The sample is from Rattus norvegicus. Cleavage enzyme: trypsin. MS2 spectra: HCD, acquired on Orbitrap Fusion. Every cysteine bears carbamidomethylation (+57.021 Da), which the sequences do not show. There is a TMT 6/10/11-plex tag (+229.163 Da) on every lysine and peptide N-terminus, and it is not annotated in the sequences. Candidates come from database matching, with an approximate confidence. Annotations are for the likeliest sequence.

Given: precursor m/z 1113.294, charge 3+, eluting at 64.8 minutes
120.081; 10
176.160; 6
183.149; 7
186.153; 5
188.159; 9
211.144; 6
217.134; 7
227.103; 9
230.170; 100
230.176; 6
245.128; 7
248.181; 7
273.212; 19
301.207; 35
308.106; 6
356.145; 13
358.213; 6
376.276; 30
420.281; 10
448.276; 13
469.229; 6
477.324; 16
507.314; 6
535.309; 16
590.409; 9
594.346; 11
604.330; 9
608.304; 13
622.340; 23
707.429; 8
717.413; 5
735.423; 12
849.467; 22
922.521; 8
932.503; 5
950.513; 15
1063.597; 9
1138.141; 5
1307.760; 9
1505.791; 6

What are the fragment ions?
376.28  y1 +K
477.32  y2 +T
590.41  y3 +L
1307.76  y9
1138.14  y17^2
301.21  b1 +A
448.28  b2 +F
535.31  b3 +S
622.34  b4 +S
735.42  b5 +L
849.47  b6 +N
950.51  b7 +T
1063.60  b8 +L
604.33  b4-H2O
717.41  b5-H2O
932.50  b7-H2O
273.21  a1
420.28  a2
507.31  a3
594.35  a4
707.43  a5
922.52  a7
183.15  int. LP-CO
211.14  int. LP
217.13  int. PF-CO
227.10  int. PE
245.13  int. PF
308.11  int. FC
356.15  int. PEE
358.21  int. PLF
469.23  int. LPEE
120.08  immonium F
230.17  tag ion

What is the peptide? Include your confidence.
AFSSLNTLPEELRPFVPLFCTVLTK (99%)

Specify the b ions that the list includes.
b1, b2, b3, b4, b5, b6, b7 and b8.

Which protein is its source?
Presequence protease, mitochondrial (Pitrm1, A0A0G2K6D5), residues 599 to 623.

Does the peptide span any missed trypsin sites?
There are none.